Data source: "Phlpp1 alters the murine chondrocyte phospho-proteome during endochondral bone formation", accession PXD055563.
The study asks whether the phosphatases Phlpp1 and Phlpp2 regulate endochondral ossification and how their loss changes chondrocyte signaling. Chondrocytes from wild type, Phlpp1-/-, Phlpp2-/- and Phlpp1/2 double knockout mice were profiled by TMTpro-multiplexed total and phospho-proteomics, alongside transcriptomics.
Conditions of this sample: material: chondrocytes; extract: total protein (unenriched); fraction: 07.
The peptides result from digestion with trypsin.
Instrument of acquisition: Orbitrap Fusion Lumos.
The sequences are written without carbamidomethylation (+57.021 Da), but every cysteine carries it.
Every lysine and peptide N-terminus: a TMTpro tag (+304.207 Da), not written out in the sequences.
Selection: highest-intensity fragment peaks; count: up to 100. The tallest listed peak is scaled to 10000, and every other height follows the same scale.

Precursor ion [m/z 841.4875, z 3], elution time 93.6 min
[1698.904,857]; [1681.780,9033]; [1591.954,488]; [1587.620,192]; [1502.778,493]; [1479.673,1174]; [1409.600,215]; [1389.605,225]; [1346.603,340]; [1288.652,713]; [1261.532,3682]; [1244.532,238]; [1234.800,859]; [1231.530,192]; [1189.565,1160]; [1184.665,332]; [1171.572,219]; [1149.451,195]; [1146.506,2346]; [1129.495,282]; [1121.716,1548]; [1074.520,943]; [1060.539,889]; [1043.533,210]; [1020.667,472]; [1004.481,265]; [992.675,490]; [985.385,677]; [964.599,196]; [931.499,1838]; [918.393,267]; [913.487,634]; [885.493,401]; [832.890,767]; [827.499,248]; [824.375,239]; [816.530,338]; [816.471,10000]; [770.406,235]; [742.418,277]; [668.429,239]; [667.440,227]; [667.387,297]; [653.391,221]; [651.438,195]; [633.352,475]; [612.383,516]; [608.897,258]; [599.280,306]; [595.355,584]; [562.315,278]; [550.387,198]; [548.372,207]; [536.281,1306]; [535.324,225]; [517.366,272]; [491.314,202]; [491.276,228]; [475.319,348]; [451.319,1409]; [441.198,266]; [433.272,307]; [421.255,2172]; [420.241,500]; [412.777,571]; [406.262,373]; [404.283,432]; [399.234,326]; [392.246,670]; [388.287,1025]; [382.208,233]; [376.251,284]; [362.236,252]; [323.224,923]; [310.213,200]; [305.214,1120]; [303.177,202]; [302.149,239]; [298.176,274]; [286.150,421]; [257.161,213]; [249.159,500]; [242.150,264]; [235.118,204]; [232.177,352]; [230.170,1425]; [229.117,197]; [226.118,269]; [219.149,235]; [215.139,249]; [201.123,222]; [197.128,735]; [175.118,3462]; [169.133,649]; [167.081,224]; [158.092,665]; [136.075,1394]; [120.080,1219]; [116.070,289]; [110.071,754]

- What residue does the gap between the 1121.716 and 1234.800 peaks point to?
  Gap: 113.084 | Match: leucine or isoleucine (L/I) | Residue mass: 113.084

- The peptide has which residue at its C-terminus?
  Arginine, symbol R.

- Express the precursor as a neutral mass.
  2521.441 Da [(m/z − 1.00728) × 3].

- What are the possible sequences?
  SKPVTIVEEN[Deamidated]GFPVLQR (0.99)

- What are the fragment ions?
  y7 (816.471) | y1 (175.118) | y8 (931.499) | b5 (1121.716) | immonium F (120.080) | cleaved tag (305.214) | y9 (1060.539) | b6 (1234.800) | y15 (1698.904) | y11 (1288.652) | b1 (392.246) | y1-17 (158.092) | y5-17 (595.355) | b2^2 (412.777) | y5 (612.383) | y13 (1502.778) | a4 (992.675) | b9 (1591.954) | b4 (1020.667) | y2-17 (286.150) | y3-17 (399.234) | y6-17 (742.418) | internal-PVT (298.176) | b6-18^2 (608.897) | internal-GFP (302.149) | b7^2 (667.440) | y10-18 (1171.572) | y2 (303.177) | internal-PVL (310.213)